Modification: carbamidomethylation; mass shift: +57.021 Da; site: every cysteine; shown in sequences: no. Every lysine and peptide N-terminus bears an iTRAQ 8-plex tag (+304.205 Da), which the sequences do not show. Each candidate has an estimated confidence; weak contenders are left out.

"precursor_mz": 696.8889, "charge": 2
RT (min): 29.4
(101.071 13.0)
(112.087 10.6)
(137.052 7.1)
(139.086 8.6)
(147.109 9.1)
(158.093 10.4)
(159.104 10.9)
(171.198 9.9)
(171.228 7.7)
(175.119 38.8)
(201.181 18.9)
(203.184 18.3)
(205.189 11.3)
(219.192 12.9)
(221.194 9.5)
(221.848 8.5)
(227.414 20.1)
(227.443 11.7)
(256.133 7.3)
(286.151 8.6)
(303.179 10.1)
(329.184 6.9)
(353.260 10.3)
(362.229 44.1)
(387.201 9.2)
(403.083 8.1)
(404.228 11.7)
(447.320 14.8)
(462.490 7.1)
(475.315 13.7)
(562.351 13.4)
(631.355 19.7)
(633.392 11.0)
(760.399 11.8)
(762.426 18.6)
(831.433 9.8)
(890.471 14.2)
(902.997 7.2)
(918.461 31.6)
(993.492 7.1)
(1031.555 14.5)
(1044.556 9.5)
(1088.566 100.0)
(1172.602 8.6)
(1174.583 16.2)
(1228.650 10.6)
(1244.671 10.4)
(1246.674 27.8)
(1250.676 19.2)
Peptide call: GLSAEQVTGAR
Match confidence: near certain, 99%
Mods: only the fixed ones; Chemical formula: C51[13C]7H101N18[15N]O20; Monoisotopic mass: 1391.7675 Da; Error: -3.1 ppm; Intensity explained: 45%; Bond coverage: 9 of 10; Measured neutral mass: 1391.763 Da; Order not fixed by the main ion series: G9-A10
Peak labels:
m/z 175.119: y1
m/z 303.179: y3
m/z 404.228: y4
m/z 631.355: y6
m/z 760.399: y7
m/z 831.433: y8
m/z 918.461: y9
m/z 1031.555: y10
m/z 362.229: b1
m/z 475.315: b2
m/z 562.351: b3
m/z 633.392: b4
m/z 762.426: b5
m/z 890.471: b6
m/z 158.093: y1-17
m/z 286.151: y3-17
m/z 387.201: y4-17
m/z 447.320: a2
m/z 329.184: internal QVT
m/z 101.071: imm(Q)
m/z 112.087: imm(R-17)

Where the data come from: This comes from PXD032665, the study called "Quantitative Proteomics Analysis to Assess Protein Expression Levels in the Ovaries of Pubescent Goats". The sample is from Capra hircus. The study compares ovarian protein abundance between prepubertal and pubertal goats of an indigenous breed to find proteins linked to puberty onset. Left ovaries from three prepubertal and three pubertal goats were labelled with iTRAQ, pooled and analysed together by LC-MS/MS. Proteins were cut into peptides with trypsin. Tandem mass spectra were obtained on Q Exactive HF.